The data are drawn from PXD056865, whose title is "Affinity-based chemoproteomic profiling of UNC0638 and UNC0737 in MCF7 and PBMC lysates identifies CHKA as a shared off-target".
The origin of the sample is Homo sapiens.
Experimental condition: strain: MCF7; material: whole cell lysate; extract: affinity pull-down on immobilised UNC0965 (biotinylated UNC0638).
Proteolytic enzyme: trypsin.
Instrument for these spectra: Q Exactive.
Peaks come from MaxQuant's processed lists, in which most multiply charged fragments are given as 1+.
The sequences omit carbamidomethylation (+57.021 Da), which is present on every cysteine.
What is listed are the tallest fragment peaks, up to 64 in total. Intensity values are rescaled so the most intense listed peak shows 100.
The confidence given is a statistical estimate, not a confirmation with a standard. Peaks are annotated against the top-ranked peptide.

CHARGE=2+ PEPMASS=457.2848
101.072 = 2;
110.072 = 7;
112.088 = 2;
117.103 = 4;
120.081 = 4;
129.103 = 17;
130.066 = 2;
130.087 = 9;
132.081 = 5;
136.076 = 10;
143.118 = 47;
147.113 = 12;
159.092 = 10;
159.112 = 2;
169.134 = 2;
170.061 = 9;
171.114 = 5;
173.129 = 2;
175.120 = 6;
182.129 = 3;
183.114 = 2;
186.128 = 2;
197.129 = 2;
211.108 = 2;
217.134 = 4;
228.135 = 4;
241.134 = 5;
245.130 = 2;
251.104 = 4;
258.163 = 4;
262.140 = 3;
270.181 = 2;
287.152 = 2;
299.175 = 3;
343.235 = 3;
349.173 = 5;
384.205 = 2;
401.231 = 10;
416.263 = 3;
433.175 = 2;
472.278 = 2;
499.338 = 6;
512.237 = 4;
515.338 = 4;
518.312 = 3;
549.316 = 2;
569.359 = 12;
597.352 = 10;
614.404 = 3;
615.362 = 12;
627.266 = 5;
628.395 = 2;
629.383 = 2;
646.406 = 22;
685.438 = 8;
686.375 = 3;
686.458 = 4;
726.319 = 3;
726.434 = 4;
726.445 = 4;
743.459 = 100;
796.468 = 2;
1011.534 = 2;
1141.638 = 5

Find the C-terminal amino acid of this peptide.
K, lysine.

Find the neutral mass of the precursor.
Using (m/z − 1.00728) × 2, the mass is 912.555 Da.

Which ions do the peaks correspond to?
[(112.09, "Imm-R-NH3"), (120.08, "Imm-F"), (129.10, "y1-H2O"), (130.09, "y1-NH3"), (143.12, "a2"), (147.11, "y1"), (169.13, "internal-PV-CO"), (171.11, "b2"), (197.13, "internal-PV"), (217.13, "internal-PF-CO"), (245.13, "internal-PF"), (343.24, "y3"), (401.23, "internal-PFR"), (499.34, "y4"), (597.35, "internal-PFRPV"), (629.38, "y5-NH3"), (646.41, "y5"), (726.43, "y6-NH3"), (743.46, "y6")]

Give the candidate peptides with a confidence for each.
1. GIPFRPVK (high)